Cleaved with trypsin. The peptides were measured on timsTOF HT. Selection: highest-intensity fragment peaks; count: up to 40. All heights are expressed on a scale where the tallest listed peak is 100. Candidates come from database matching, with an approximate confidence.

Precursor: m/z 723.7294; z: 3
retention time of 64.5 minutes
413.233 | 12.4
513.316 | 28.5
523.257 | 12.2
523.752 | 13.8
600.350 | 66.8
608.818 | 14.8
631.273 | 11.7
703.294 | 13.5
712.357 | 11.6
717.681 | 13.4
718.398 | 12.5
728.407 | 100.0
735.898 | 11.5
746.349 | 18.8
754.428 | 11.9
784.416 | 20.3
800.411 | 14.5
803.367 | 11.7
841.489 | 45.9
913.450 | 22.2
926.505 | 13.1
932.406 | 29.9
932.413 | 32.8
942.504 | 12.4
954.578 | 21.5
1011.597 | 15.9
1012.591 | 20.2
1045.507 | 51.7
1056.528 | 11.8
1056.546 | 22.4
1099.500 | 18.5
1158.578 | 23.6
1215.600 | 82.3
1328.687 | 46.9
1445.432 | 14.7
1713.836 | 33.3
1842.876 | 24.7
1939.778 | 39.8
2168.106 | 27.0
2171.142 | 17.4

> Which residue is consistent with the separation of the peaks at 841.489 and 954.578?
It works out to 113.089, which fits leucine or isoleucine (L/I) (residue mass 113.084).

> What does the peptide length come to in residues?
19 residues long.

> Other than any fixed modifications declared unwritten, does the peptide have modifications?
No, none to report.

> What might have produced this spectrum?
{"SREEMIGEIIGLLQSPIQR": "99%"}

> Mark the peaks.
513.316 = y4; 600.350 = y5; 728.407 = y6; 841.489 = y7; 954.578 = y8; 1011.597 = y9; 746.349 = b6; 803.367 = b7; 932.413 = b8; 1045.507 = b9; 523.257 = b9++; 1158.578 = b10; 1215.600 = b11; 1328.687 = b12

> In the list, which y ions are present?
y4, y5, y6, y7, y8 and y9.

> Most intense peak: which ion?
The signal at m/z 728.407 corresponds to y6, namely the last 6 residues (QSPIQR), charge 1+.